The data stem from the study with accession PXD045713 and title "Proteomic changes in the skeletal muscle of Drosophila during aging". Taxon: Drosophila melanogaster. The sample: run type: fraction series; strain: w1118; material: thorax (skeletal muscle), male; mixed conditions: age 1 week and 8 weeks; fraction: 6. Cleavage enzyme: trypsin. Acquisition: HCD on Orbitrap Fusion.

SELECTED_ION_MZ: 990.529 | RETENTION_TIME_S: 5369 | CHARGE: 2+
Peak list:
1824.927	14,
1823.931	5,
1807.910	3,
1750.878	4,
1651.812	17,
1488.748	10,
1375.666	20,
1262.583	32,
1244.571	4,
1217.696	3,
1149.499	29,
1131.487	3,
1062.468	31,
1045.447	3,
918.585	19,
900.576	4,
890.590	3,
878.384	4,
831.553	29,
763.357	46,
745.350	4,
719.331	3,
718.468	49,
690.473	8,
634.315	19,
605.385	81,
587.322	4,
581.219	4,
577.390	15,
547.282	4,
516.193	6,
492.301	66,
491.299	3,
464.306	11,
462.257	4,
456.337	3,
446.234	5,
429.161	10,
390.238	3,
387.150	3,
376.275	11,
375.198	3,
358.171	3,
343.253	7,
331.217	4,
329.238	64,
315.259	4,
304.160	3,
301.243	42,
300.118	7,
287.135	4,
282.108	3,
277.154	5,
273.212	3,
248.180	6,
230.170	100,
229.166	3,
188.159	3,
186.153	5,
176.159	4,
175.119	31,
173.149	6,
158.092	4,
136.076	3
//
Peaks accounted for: y1 +R at 175.119, y2 +E at 304.160, y3 +A at 375.198, y4 +A at 446.234, y5 +T at 547.282, y6 +S at 634.315, y7 +E at 763.357, y8 +D at 878.384, y10 +PS at 1062.468, y11 +S at 1149.499, y12 +L at 1262.583, y13 +I at 1375.666, y14 +L at 1488.748, y15 +Y at 1651.812, b1 +(tmt)-V at 329.238, b2 +Y at 492.301, b3 +L at 605.385, b4 +I at 718.468, b5 +L at 831.553, b6 +S at 918.585, b9 +PSD at 1217.696, y1-17 at 158.092, y2-17 at 287.135, y3-17 at 358.171, y7-18 at 745.350, y10-17 at 1045.447, y11-18 at 1131.487, y12-18 at 1244.571, b6-18 at 900.576, a1 at 301.243, a2 at 464.306, a3 at 577.390, a4 at 690.473, a6 at 890.590, int YL at 277.154, int PSD-18 at 282.108, int PSD at 300.118, int SPSD at 387.150, int YLI at 390.238, int PSDE at 429.161, int PSDES at 516.193, imm. Y at 136.076, whole tag at 230.170
Putative peptide: (tmt)-VYLILSPSDESTAAER 99%
PTMs: a TMT 6/10/11-plex tag on the N-terminus
Formula: C84[13C]4H143N20[15N]O30
Backbone bonds with an ion: 14 of 15